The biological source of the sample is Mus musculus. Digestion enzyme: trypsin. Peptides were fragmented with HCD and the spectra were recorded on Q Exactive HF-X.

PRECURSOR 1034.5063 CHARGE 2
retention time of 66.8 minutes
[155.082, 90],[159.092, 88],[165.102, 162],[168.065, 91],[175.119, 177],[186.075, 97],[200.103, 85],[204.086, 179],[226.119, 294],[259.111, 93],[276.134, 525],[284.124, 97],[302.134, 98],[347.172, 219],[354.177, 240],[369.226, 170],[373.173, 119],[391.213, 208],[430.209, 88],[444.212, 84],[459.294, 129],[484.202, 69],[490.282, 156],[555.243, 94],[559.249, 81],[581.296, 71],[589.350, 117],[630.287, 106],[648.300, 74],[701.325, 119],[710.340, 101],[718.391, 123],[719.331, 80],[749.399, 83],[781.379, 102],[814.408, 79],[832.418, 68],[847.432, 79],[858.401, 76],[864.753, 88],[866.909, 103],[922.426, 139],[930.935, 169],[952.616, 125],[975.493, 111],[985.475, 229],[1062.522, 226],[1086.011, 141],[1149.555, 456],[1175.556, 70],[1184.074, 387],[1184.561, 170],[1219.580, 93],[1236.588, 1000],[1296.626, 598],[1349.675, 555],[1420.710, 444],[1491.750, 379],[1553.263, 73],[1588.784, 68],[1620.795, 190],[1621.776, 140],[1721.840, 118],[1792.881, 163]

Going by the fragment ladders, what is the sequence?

The precursor is at m/z 1034.5063, its charge is 2+, and its neutral mass is 2066.998 Da.

The y series goes from the C-terminus, and its starting value is water plus a proton (19.018):
y1 175.119: +156.101 = R
y3 391.213: +216.094 = a gap that may be C + L/I, or D + T, or E + S (this step gives no order)
y4 490.282: +99.069 = V
y5 589.350: +99.068 = V
y6 718.391: +129.041 = E
y7 847.432: +129.041 = E
y8 975.493: +128.061 = Q
y9 1062.522: +87.029 = S
y10 1149.555: +87.033 = S
y11 1236.588: +87.033 = S
y12 1349.675: +113.087 = L/I
y13 1420.710: +71.035 = A
y14 1491.750: +71.040 = A
y15 1620.795: +129.045 = E
y16 1721.840: +101.045 = T
y17 1792.881: +71.041 = A
Last y -> MH+ (whole peptide): 275.12 = a gap that may be F + Q, or K + M(+15.99) (this step gives no order)

Starting from a proton (1.007), the b series reads from the N-terminus:
b2 276.134: +275.127 = a gap that may be F + Q, or K + M(+15.99) (this step gives no order)
b3 347.172: +71.038 = A
b? 648.300: +301.128 = residues left unassigned
b? 719.331: +71.031 = A
b? 832.418: +113.087 = L/I

Result: <275.127>ATEAALSSSQEEVV<216.094>R, incomplete where a mass is shown. Mass does not tell L from I, so L stands for either.

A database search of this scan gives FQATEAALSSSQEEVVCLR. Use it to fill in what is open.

Gap 275.127 -> FQ (275.127)
Gap 216.094 -> CL (216.093)
Calculated mass 2066.994 Da; observed 2066.998 Da.

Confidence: 99%
Assignments: 175.12 y1, 200.10 int QA, 259.11 b2-NH3, 276.13 b2, 284.12 int ATE-H2O, 302.13 int ATE, 347.17 b3, 373.17 int ATEA, 391.21 y3, 430.21 b4-H2O, 490.28 y4, 559.25 b5-H2O, 589.35 y5, 630.29 b6-H2O, 648.30 b6, 701.33 b7-H2O, 718.39 y6, 719.33 b7, 814.41 b8-H2O, 832.42 b8, 847.43 y7, 975.49 y8, 1062.52 y9, 1149.56 y10, 1236.59 y11, 1349.68 y12, 1420.71 y13, 1491.75 y14, 1620.80 y15, 1721.84 y16, 1792.88 y17